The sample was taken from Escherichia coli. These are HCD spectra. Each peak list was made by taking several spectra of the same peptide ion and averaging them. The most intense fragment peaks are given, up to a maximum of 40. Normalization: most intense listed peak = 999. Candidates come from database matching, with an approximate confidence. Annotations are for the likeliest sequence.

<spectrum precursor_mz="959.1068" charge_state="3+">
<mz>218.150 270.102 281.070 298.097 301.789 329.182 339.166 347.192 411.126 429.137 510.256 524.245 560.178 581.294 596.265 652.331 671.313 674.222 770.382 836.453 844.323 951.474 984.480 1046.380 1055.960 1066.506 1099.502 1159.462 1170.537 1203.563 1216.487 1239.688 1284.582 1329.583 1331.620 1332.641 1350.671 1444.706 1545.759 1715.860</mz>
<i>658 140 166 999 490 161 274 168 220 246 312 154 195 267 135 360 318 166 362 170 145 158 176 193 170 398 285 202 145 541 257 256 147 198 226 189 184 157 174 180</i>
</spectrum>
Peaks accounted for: y2 +AK = 218.15 | y3 +E = 347.19 | y4 +Y = 510.26 | y5 +A = 581.29 | y6 +A = 652.33 | y8 +AI = 836.45 | y9 +D = 951.47 | y10 +D = 1066.51 | y11 +H = 1203.56 | b2 +HC[Carbamidomethyl] = 298.10 | b3 +M = 429.14 | b4 +M = 560.18 | b5 +N = 674.22 | b7 +GL = 844.32 | b9 +DS = 1046.38 | b10 +I = 1159.46 | b11 +G = 1216.49 | b12 +L = 1329.58 | b19++ = 1055.96 | y3-H2O = 329.18 | b3-H2O = 411.13 | a2 = 270.10
Candidate: HC[Carbamidomethyl]MMNGLDSIGLTLQ[Deamidated]HDDAIAAYEAK [confident]
Theoretical neutral mass: 2874.2987 Da
Intensity explained: 61%
From protein: 3-isopropylmalate dehydratase small subunit (leuD, P30126)
Position in protein: 170-195
Residues the ladder does not order: H1-C2, G6-L7, D8-S9, T13-Q15, A25-K26